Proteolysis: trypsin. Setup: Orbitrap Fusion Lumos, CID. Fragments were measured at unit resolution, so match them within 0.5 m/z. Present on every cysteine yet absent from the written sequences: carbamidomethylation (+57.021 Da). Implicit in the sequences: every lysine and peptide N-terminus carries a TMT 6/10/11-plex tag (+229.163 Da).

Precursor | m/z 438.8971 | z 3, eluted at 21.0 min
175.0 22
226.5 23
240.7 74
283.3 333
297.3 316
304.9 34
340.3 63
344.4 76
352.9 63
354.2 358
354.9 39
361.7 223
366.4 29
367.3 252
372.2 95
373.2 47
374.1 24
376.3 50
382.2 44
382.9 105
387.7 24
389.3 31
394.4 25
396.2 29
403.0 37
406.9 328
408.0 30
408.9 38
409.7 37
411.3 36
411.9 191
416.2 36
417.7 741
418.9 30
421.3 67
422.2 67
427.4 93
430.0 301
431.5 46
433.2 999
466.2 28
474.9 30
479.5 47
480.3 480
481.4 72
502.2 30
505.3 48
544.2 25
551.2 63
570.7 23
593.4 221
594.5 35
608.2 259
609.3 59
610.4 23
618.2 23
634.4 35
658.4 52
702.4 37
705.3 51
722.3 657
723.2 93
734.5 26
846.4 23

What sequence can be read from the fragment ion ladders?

The precursor ion at m/z 438.8971 carries charge 3+, so its neutral mass is 1313.669 Da.

Beginning at water plus a proton (19.018), read the y ions from the C-terminus:
y1 175.0: +156.0 = R
y(n) 551.2: +376.2 = a gap of unknown composition
y(n) 608.2: +57.0 = G
y(n) 722.3: +114.1 = N
How far from the last y ion to MH+? 592.4 = a gap of unknown composition

b ladder (N-terminus first), start = proton (1.007):
b1 367.3: +366.3 = H with the terminal +229.16
b2 480.3: +113.0 = L/I
b3 593.4: +113.1 = L/I

From these steps alone: HLLNG{376.2}R. Each L may be isoleucine.

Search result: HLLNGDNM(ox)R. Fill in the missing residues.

376.2 Da is DNM(ox), whose residues add up to 376.105.
The peptide's calculated mass is 1313.671 Da.

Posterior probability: 99%
Marked peaks: 433.2 [precursor-18^3+] | 722.3 [y6] | 480.3 [b2] | 354.2 [b4^2+] | 297.3 [b3^2+] | 608.2 [y5] | 367.3 [b1] | 361.7 [y6^2+] | 593.4 [b3] | 382.9 [b5^2+] | 723.2 [y6 isotope] | 481.4 [b2 isotope] | 551.2 [y4] | 609.3 [y5 isotope] | 594.5 [b3 isotope] | 474.9 [y8^2+] | 175.0 [y1]